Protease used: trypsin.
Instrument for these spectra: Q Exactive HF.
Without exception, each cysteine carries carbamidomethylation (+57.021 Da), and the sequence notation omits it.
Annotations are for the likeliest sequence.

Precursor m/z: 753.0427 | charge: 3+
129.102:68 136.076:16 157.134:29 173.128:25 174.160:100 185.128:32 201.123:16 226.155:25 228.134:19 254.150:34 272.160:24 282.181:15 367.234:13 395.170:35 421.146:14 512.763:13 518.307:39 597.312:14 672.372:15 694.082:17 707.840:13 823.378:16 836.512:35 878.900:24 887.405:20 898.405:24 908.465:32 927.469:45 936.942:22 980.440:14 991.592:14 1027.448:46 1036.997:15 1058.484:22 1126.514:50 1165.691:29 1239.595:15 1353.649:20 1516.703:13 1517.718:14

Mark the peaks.
| m/z | ion |
|---|---|
| 898.405 | y(7) |
| 1027.448 | y(8) |
| 1126.514 | y(9) |
| 1239.595 | y(10) |
| 1353.649 | y(11) |
| 1516.703 | y(12) |
| 823.378 | y(13)^2+ |
| 887.405 | y(14)^2+ |
| 936.942 | y(15)^2+ |
| 1036.997 | y(17)^2+ |
| 185.128 | b(2) |
| 272.160 | b(3) |
| 129.102 | y(1)-H2O |
| 878.900 | y(14)-NH3^2+ |
| 254.150 | b(3)-H2O |
| 367.234 | b(4)-H2O |
| 157.134 | a(2) |
| 136.076 | imm(Y) |
| 1517.718 | y(12) iso1 |

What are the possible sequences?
{"LASIVQEYNIVESYNHYSK": "firm, 99%"}

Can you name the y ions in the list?
y7, y8, y9, y10, y11, y12, y13, y14, y15 and y17.